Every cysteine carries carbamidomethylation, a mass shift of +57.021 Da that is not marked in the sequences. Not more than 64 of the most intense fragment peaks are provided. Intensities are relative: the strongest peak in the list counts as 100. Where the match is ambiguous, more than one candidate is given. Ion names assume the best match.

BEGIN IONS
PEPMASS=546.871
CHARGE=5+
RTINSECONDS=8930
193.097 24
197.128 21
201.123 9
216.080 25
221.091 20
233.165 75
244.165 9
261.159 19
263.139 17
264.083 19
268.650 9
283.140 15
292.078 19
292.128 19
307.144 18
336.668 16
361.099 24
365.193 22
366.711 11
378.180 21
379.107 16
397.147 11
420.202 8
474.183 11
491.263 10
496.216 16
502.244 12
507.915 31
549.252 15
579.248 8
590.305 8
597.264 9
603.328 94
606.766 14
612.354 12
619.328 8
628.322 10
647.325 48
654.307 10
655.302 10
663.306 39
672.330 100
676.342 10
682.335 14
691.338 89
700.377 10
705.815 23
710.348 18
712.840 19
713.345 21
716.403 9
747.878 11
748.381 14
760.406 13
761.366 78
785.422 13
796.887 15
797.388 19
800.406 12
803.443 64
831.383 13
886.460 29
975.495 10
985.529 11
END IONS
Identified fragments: y2 at 307.144, y3 at 378.180, y4 at 491.263, y5 at 628.322, y7 at 800.406, y9^2 at 549.252, y10^2 at 606.766, y11^2 at 663.306, y12^2 at 712.840, y13^2 at 761.366, y13^3 at 507.915, y14^2 at 796.887, b3 at 365.193, b6 at 647.325, b7 at 760.406, b10 at 975.495, y6-NH3 at 682.335, y11-H2O^2 at 654.307, b5-NH3 at 502.244, a6 at 619.328, int(PGQ) at 283.140, int(AGY) at 292.128, y12^2 M+1 at 713.345, y14^2 M+1 at 797.388
Peptide: LNHPGQISAGYAPVLDCHTAHIACK
Confidence in the match: confident
Formula: C118H184N36O35S2
Calculated monoisotopic mass: 2729.3166 Da
Share of listed intensity explained: 35%
Protein's organism: Homo sapiens
Observed mass: 2729.319 Da

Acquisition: The biological material was derived from Homo sapiens. The sample: material: peripheral blood mononuclear cell nuclear extract; treatment: none (nuclear proteome); extract: nuclear extract, FASP digest; method: label-free, SAX fractionation; fraction: SAX pH 11. Ion dissociation was performed by HCD.